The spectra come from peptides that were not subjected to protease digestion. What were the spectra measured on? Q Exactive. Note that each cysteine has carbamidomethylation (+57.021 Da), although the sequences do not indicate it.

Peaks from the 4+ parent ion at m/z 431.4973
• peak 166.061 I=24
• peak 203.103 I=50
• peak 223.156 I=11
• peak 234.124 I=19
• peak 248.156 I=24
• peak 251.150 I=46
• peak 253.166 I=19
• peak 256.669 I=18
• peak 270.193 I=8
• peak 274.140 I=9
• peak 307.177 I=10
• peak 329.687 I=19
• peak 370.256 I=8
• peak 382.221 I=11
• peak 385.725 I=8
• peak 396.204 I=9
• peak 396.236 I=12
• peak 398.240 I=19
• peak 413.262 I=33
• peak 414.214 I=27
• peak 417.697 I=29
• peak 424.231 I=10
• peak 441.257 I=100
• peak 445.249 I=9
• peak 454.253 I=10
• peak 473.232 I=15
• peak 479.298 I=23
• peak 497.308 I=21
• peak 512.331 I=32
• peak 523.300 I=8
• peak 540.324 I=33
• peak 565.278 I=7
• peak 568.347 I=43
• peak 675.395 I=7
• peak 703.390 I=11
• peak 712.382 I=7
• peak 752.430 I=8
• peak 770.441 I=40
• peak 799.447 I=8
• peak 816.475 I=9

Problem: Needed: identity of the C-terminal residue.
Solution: Serine (S).

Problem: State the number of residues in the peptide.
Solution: Peptide length = 16 residues.

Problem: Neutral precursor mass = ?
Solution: That works out to 1721.960 Da: (m/z − 1.00728) × 4.

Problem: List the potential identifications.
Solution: IRGNVYIHPTAKVAPS (99%)

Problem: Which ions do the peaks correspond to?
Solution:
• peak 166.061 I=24 unknown
• peak 203.103 I=50 y2
• peak 223.156 I=11 IH-CO internal
• peak 234.124 I=19 unknown
• peak 248.156 I=24 unknown
• peak 251.150 I=46 IH internal
• peak 253.166 I=19 b2-NH3
• peak 256.669 I=18 unknown
• peak 270.193 I=8 b2
• peak 274.140 I=9 y3
• peak 307.177 I=10 unknown
• peak 329.687 I=19 unknown
• peak 370.256 I=8 unknown
• peak 382.221 I=11 unknown
• peak 385.725 I=8 y8++
• peak 396.204 I=9 unknown
• peak 396.236 I=12 unknown
• peak 398.240 I=19 PTAK internal
• peak 413.262 I=33 a4
• peak 414.214 I=27 YIH internal
• peak 417.697 I=29 unknown
• peak 424.231 I=10 b4-NH3
• peak 441.257 I=100 b4
• peak 445.249 I=9 y9-H2O++
• peak 454.253 I=10 y9++
• peak 473.232 I=15 unknown
• peak 479.298 I=23 unknown
• peak 497.308 I=21 PTAKV internal
• peak 512.331 I=32 a5
• peak 523.300 I=8 b5-NH3
• peak 540.324 I=33 b5
• peak 565.278 I=7 unknown
• peak 568.347 I=43 PTAKVA internal
• peak 675.395 I=7 a6
• peak 703.390 I=11 b6
• peak 712.382 I=7 unknown
• peak 752.430 I=8 y8-H2O
• peak 770.441 I=40 y8
• peak 799.447 I=8 b7-NH3
• peak 816.475 I=9 b7

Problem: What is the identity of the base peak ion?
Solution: Assignment for m/z 441.257: b4, i.e. the first 4 residues (IRGN), charge 1+.

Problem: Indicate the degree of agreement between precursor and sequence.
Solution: The theoretical m/z is 431.4967, which gives an error of +1.4 ppm.

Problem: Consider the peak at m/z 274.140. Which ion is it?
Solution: Ion y3 is the peak at m/z 274.140: the last 3 residues (APS), charge 1+.

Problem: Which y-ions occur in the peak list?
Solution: y2, y3, y8 and y9.